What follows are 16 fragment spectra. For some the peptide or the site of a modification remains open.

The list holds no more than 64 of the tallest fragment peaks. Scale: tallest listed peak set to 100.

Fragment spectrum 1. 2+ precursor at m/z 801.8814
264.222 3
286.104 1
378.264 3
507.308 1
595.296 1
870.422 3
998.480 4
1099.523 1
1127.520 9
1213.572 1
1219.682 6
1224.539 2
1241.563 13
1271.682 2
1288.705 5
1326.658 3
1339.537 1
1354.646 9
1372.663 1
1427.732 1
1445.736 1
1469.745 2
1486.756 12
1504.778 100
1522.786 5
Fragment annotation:
264.222,y2
378.264,y3
507.308,y4
1219.682,y9
1339.537,b10
1288.705,y10-H3PO4
286.104,b3-H3PO4
595.296,b5-H3PO4
870.422,b7-H3PO4
998.480,b8-H3PO4
1127.520,b9-H3PO4
1241.563,b10-H3PO4
1354.646,b11-H3PO4
Peptide candidates:
* SES[Phospho]FR[Label:13C(6)]FQQENLK[Label:2H(4)], probability 0.70
* S[Phospho]ESFR[Label:13C(6)]FQQENLK[Label:2H(4)], probability 0.25
Precursor neutral mass: 1601.748 Da

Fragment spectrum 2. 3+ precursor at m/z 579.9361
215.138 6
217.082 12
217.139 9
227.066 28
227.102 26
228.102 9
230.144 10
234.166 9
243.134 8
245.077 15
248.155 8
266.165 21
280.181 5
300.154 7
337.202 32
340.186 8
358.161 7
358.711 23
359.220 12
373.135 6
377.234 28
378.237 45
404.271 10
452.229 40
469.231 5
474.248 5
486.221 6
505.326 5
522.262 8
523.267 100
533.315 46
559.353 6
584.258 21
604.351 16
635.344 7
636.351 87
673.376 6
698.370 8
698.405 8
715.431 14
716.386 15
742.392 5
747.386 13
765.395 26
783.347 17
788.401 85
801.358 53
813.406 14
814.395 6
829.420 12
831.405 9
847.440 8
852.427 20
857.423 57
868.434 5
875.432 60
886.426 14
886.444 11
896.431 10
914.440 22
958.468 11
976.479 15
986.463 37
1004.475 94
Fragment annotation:
266.165,y2
337.202,y3
452.229,y4
523.267,y5
636.351,y6
765.395,y7
852.427,y8
234.166,b2
404.271,b4
533.315,b5
604.351,b6
248.155,y2-H2O
747.386,y7-H2O
217.139,b2-NH3
673.376,b7-H3PO4
788.401,b8-H3PO4
875.432,b9-H3PO4
1004.475,b10-H3PO4
215.138,internal EL-CO
217.082,internal SE
243.134,internal EL
300.154,internal LGE
373.135,internal ADAD
Peptide candidates:
* AR[Label:13C(6)]LGEAS[Phospho]DSELADADK[Label:2H(4)], probability 0.99
Mods: a heavy SILAC label on R2, phosphorylation on S7 and a SILAC label on K16
Precursor neutral mass: 1736.786 Da

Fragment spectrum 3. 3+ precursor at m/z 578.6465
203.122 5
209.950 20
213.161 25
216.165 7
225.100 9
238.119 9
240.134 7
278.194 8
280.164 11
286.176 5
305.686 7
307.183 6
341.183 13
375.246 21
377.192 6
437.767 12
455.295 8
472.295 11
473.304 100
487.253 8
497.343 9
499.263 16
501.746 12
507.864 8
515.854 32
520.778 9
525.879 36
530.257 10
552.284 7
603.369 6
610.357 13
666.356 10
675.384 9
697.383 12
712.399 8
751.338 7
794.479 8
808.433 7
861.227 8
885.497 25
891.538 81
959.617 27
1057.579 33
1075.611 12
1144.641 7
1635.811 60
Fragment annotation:
473.304,y4
610.357,y5
305.686,y5(2+)
794.479,y7
891.538,y8
213.161,b2
455.295,y4-H2O
1144.641,y11-H3PO4
712.399,y13-H3PO4(2+)
Peptide candidates:
* VLM[Oxidation]K[Label:2H(4)]S[Phospho]PSPALHPPQK[Label:2H(4)], probability 0.80
* VLM[Oxidation]K[Label:2H(4)]SPS[Phospho]PALHPPQK[Label:2H(4)], probability 0.20
Precursor neutral mass: 1732.918 Da

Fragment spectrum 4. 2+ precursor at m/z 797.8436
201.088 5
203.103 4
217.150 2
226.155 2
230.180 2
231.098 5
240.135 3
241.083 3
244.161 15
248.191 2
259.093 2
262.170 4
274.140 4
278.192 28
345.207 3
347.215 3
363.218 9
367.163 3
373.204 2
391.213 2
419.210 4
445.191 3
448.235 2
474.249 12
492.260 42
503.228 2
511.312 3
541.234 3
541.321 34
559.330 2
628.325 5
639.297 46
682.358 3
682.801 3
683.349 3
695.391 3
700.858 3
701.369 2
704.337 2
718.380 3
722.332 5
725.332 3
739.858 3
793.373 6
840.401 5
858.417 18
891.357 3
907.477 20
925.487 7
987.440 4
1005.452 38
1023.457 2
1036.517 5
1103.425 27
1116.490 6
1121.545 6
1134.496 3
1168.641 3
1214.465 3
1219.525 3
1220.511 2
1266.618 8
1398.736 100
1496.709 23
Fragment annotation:
278.192,y2
445.191,y3
639.297,y5
1103.425,y9
682.801,y11(2+)
231.098,b2
363.218,b3
492.260,b4
704.337,b6
347.215,y3-H3PO4
541.321,y5-H3PO4
722.332,y6-H3PO4
793.373,y7-H3PO4
1005.452,y9-H3PO4
503.228,y9-H3PO4(2+)
1134.496,y10-H3PO4
1214.465,y10-H2O
1266.618,y11-H3PO4
345.207,b3-H2O
474.249,b4-H2O
858.417,b8-H3PO4
1219.525,b11-H3PO4
203.103,a2
244.161,internal EK[Label:2H(4)]-H2O
262.170,internal EK[Label:2H(4)]
373.204,internal EK[Label:2H(4)]E-H2O
391.213,internal EK[Label:2H(4)]E
Peptide candidates:
* TEK[Label:2H(4)]EPDAT[Phospho]PPS[Phospho]PR[Label:13C(6)], probability 0.99
Mods: a SILAC label on K3, phosphorylation on T8, phosphorylation on S11 and a heavy SILAC label on R13
Precursor neutral mass: 1593.673 Da

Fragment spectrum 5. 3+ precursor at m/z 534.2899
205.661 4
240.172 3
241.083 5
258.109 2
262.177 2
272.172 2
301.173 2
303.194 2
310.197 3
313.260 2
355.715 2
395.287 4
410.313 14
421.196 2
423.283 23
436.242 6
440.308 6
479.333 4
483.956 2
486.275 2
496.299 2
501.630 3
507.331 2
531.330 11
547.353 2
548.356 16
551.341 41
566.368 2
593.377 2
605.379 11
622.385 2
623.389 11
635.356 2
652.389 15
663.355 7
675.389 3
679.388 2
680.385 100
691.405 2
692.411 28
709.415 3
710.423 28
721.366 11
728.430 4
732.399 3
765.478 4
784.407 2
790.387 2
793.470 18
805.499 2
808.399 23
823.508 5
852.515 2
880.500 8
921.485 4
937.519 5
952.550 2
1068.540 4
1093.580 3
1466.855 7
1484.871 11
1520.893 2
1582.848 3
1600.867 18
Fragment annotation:
313.260,y2
410.313,y3
205.661,y3(2+)
721.366,y6
808.399,y7
921.485,y8
310.197,b2
423.283,b3
551.341,b4
680.385,b5
793.470,b6
880.500,b7
937.519,b8
479.333,y4-H3PO4
240.172,y4-H3PO4(2+)
566.368,y5-H3PO4
623.389,y6-H3PO4
710.423,y7-H3PO4
790.387,y7-H2O
355.715,y7-H3PO4(2+)
823.508,y8-H3PO4
952.550,y9-H3PO4
663.355,b5-NH3
1093.580,b10-H3PO4
395.287,a3
652.389,a5
765.478,a6
501.630,precursor-H3PO4(3+)
1600.867,precursor
258.109,internal QE
Peptide candidates:
* R[Label:13C(6)]FIQELSGSS[Phospho]PK[Label:2H(4)]R[Label:13C(6)], probability 0.98
Mods: a heavy SILAC label on R1, phosphorylation on S10, a SILAC label on K12 and a heavy SILAC label on R13
Precursor neutral mass: 1599.848 Da

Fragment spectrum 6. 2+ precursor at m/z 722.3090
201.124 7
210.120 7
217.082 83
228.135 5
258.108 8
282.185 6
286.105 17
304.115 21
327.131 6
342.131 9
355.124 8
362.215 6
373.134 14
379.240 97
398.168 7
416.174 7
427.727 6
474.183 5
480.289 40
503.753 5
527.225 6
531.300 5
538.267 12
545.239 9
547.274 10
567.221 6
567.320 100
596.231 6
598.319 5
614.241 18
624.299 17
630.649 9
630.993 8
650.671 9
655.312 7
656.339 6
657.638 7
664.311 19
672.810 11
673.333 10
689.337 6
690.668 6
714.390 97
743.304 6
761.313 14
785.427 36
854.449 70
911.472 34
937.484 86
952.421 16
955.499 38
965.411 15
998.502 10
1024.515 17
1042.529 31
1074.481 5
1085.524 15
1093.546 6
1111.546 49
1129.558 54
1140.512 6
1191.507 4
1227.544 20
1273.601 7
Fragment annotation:
282.185,y2
379.240,y3
480.289,y4
567.320,y5
714.390,y6
785.427,y7
952.421,y8
1140.512,y10
1227.544,y11
217.082,b2
304.115,b3
362.215,y3-NH3
854.449,y8-H3PO4
427.727,y8-H3PO4(2+)
955.499,y9-H3PO4
1042.529,y10-H3PO4
1129.558,y11-H3PO4
286.105,b3-H2O
373.134,b4-H2O
474.183,b5-H2O
Peptide candidates:
* SESSTS[Phospho]AFSTPTR[Label:13C(6)], probability 0.99
Mods: phosphorylation on S6 and a heavy SILAC label on R13
Precursor neutral mass: 1442.603 Da

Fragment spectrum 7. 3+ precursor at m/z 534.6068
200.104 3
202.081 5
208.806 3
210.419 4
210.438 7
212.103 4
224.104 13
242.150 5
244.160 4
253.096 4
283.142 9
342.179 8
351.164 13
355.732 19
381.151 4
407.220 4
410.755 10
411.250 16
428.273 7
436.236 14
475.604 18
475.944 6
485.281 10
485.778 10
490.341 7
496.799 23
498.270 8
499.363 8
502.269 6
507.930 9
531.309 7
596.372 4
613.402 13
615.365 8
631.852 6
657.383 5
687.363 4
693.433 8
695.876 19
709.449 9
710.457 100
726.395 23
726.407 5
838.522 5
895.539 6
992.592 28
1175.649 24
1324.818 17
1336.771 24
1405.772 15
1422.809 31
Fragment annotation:
499.363,y4
613.402,y5
710.457,y6
355.732,y6(2+)
838.522,y7
895.539,y8
992.592,y9
496.799,y9(2+)
242.150,b3
596.372,y5-NH3
693.433,y6-NH3
410.755,y7-H2O(2+)
411.250,y7-NH3(2+)
531.309,y10-H3PO4(2+)
1175.649,y11-H3PO4
631.852,y12-H3PO4(2+)
695.876,y14-H3PO4(2+)
202.081,internal SN
212.103,internal PN
283.142,internal PGQ
Peptide candidates:
* LGASNS[Phospho]PGQPNSVK[Label:2H(4)]R[Label:13C(6)], probability 0.98
Mods: phosphorylation on S6, a SILAC label on K14 and a heavy SILAC label on R15
Precursor neutral mass: 1600.799 Da

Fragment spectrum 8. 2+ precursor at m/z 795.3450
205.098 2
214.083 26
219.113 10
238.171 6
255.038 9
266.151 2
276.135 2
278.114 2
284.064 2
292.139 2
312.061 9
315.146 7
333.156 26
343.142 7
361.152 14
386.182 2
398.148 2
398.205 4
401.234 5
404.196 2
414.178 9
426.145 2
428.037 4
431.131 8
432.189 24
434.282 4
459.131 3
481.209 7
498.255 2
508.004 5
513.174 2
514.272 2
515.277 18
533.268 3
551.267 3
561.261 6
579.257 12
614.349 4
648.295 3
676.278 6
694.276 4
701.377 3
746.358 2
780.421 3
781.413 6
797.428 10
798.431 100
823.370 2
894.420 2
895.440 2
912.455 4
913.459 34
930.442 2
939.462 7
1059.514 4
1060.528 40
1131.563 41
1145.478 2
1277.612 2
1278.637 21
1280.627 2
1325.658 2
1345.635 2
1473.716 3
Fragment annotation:
238.171,y2
401.234,y3
515.277,y4
614.349,y5
701.377,y6
798.431,y7
913.459,y8
1060.528,y9
1131.563,y10
1278.637,y11
255.038,b2
312.061,b3
459.131,b4
498.255,y4-NH3
780.421,y7-H2O
781.413,y7-NH3
895.440,y8-H2O
214.083,b3-H3PO4
361.152,b4-H3PO4
432.189,b5-H3PO4
579.257,b6-H3PO4
284.064,a3
431.131,a4
746.358,precursor-H3PO4(2+)
205.098,internal GF
219.113,internal FA
276.135,internal GFA
278.114,internal NY
398.205,internal PSVN
481.209,internal FAFD
Peptide candidates:
* SS[Phospho]GFAFDPSVNYSK[Label:2H(4)], probability 0.55
* S[Phospho]SGFAFDPSVNYSK[Label:2H(4)], probability 0.40
Precursor neutral mass: 1588.675 Da

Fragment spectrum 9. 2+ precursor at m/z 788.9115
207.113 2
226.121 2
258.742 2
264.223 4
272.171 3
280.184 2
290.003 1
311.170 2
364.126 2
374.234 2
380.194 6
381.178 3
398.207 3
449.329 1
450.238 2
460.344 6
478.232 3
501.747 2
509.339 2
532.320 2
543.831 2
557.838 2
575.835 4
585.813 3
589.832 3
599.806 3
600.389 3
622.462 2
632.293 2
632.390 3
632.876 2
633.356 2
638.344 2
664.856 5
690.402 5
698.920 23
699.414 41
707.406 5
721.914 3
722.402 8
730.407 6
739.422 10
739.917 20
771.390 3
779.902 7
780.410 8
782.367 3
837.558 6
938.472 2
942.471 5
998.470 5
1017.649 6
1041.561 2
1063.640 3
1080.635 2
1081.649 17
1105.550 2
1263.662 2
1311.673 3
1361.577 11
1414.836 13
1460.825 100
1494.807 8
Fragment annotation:
264.223,y2
460.344,y4
622.462,y5
837.558,y7
1081.649,y9
1017.649,y9-CH4SO
1063.640,y9-H2O
532.320,y9-H2O(2+)
575.835,y10-H3PO4(2+)
311.170,b3-H2O
398.207,b4-H3PO4
664.856,b12-H3PO4(2+)
779.902,precursor-H2O(2+)
780.410,precursor-NH3(2+)
Peptide candidates:
* QSLS[Phospho]PM[Oxidation]SQR[Label:13C(6)]PVLK[Label:2H(4)], probability 0.99
Mods: phosphorylation on S4, oxidation on M6, a heavy SILAC label on R9 and a SILAC label on K13
Precursor neutral mass: 1575.808 Da

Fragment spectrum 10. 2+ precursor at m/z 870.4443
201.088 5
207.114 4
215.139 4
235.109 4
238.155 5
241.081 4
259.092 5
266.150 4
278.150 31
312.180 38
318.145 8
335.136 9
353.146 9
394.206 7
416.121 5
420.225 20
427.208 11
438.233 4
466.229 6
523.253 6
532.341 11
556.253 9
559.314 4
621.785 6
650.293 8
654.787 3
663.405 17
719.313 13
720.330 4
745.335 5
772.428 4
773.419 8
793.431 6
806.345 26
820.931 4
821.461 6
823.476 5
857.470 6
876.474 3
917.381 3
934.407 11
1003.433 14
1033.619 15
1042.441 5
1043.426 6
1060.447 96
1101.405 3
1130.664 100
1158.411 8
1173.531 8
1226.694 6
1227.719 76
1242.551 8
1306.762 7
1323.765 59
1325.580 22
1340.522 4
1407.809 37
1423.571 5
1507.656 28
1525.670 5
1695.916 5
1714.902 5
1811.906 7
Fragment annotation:
532.341,y5
823.476,y8
1033.619,y10
1130.664,y11
1227.719,y12
235.109,b2
416.121,b3
1407.809,y14-H3PO4
318.145,b3-H3PO4
207.114,a2
821.461,precursor-H3PO4(2+)
Peptide candidates:
* AYT[Phospho]PPPPLGPHPNLGK[Label:2H(4)], probability 0.99
Mods: phosphorylation on T3 and a SILAC label on K16
Precursor neutral mass: 1738.874 Da

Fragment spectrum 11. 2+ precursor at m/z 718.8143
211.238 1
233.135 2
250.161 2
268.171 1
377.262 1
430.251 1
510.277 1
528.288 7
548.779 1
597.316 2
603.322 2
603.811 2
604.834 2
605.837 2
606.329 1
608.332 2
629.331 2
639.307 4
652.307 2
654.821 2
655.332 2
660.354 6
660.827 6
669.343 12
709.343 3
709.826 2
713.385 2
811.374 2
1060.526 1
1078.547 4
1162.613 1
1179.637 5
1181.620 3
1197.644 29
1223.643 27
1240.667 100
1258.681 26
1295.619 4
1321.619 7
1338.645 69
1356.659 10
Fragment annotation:
268.171,y2
528.288,y4
250.161,b2
510.277,y4-H2O
597.316,y5-H3PO4
233.135,b2-NH3
811.374,b6-H3PO4
Peptide candidates:
* SR[Label:13C(6)]YS[Phospho]R[Label:13C(6)]S[Phospho]PYSR[Label:13C(6)], probability 0.55
* SR[Label:13C(6)]Y[Phospho]SR[Label:13C(6)]S[Phospho]PYSR[Label:13C(6)], probability 0.25
Precursor neutral mass: 1435.614 Da

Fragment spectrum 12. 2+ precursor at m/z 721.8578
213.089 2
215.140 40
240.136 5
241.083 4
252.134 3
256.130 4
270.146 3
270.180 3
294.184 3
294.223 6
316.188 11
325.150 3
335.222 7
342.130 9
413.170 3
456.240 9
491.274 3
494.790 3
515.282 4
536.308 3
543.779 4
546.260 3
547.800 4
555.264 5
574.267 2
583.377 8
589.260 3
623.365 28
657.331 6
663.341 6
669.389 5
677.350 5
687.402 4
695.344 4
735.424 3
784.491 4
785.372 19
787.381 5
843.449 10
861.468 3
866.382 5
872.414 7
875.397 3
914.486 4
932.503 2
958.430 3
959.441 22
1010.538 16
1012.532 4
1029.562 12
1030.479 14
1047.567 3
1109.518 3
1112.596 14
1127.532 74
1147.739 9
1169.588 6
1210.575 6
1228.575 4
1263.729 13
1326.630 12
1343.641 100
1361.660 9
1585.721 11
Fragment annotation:
335.222,y3
589.260,y5
785.372,y7
872.414,y8
959.441,y9
1030.479,y10
1127.532,y11
1228.575,y12
215.140,b2
316.188,b3
491.274,y5-H3PO4
687.402,y7-H3PO4
861.468,y9-H3PO4
932.503,y10-H3PO4
1029.562,y11-H3PO4
1109.518,y11-H2O
515.282,y11-H3PO4(2+)
555.264,y11-H2O(2+)
1210.575,y12-H2O
252.134,internal TPA-H2O
256.130,internal PAS
270.146,internal TPA
Peptide candidates:
* TLTPASSPVSS[Phospho]PSK[Label:2H(4)], probability 0.70
* TLTPASSPVS[Phospho]SPSK[Label:2H(4)], probability 0.25
Precursor neutral mass: 1441.701 Da

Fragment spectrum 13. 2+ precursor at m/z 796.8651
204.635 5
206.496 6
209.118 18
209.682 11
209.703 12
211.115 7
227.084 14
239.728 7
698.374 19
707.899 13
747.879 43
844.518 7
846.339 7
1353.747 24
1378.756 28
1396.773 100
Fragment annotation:
844.518,y6
747.879,precursor-H3PO4(2+)
Peptide candidates:
* S[Phospho]R[Label:13C(6)]S[Phospho]HDR[Label:13C(6)]LPYQR[Label:13C(6)], probability 0.55
Precursor neutral mass: 1591.716 Da

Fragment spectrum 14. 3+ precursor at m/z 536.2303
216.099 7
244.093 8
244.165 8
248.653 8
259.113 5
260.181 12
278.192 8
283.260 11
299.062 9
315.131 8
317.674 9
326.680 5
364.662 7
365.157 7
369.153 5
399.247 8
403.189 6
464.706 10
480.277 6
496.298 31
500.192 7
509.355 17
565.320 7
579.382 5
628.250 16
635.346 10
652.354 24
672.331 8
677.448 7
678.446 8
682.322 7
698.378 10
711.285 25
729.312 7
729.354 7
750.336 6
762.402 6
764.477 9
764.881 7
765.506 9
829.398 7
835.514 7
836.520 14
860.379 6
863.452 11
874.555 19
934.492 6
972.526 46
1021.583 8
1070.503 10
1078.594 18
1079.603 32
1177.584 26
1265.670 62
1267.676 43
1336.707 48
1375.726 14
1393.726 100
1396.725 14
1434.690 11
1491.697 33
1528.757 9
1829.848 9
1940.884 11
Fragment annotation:
399.247,y3
496.298,y4
248.653,y4(2+)
750.336,y6
369.153,b4
500.192,b5
628.250,b6
729.312,b7
365.157,b7(2+)
565.320,y5-H3PO4
652.354,y6-H3PO4
326.680,y6-H3PO4(2+)
860.379,y7-H2O
711.285,b7-H2O
Peptide candidates:
* SSGHMQTQSS[Phospho]PFAR[Label:13C(6)], probability 0.90
* SSGHMQTQS[Phospho]SPFAR[Label:13C(6)], probability 0.05
Mods: phosphorylation on S10 and a heavy SILAC label on R14
Precursor neutral mass: 1605.669 Da

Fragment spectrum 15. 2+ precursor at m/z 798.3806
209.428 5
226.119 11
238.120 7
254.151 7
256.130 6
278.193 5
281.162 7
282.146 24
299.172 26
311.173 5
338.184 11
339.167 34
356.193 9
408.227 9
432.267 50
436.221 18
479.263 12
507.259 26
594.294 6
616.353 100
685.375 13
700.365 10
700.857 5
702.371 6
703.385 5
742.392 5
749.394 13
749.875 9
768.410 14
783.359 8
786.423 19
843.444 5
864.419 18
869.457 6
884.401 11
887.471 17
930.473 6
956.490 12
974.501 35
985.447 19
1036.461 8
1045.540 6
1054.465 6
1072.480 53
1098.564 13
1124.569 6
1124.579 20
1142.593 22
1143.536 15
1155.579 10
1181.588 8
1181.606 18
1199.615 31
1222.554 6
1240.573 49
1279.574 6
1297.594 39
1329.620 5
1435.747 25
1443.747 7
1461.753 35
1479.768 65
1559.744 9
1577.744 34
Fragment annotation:
278.193,y2
432.267,y4
616.353,y6
783.359,y7
884.401,y8
985.447,y9
1072.480,y10
1240.573,y12
1297.594,y13
299.172,b3
356.193,b4
685.375,y7-H3PO4
786.423,y8-H3PO4
887.471,y9-H3PO4
974.501,y10-H3PO4
1054.465,y10-H2O
1045.540,y11-H3PO4
1142.593,y12-H3PO4
1222.554,y12-H2O
1199.615,y13-H3PO4
1279.574,y13-H2O
281.162,b3-H2O
282.146,b3-NH3
338.184,b4-H2O
339.167,b4-NH3
436.221,b5-NH3
507.259,b6-NH3
594.294,b7-NH3
749.394,precursor-H3PO4(2+)
226.119,internal GPA
238.120,internal PAS-H2O
256.130,internal PAS
Peptide candidates:
* QGLGPASTTS[Phospho]PSPGPR[Label:13C(6)], probability 0.95
Mods: phosphorylation on S10 and a heavy SILAC label on R16
Precursor neutral mass: 1594.747 Da

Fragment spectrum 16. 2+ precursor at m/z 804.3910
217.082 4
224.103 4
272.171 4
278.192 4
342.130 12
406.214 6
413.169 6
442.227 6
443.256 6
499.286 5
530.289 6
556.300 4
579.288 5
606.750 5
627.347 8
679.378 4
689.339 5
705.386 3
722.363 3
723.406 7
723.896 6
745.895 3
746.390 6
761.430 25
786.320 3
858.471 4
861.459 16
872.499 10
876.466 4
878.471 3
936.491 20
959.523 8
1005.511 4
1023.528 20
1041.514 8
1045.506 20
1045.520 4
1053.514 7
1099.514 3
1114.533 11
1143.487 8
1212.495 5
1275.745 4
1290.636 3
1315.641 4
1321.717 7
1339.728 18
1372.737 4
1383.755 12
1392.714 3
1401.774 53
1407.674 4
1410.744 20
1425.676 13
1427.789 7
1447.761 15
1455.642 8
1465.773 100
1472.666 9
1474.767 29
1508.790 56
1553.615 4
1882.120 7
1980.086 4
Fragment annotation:
442.227,y4
579.288,y5
936.491,y8
1023.528,y9
1339.728,y12
959.523,y9-CH4SO
1005.511,y9-H2O
1321.717,y12-H2O
Peptide candidates:
* TS[Phospho]PSK[Label:2H(4)]SPFLHSGM[Oxidation]K[Label:2H(4)], probability 0.55
* T[Phospho]SPSK[Label:2H(4)]SPFLHSGM[Oxidation]K[Label:2H(4)], probability 0.30
Precursor neutral mass: 1606.767 Da

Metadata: Species sampled: Homo sapiens. Protease: trypsin. The instrument used was Q Exactive HF-X. Processing: isotope clusters collapsed and converted to charge 1; other peaks left as measured.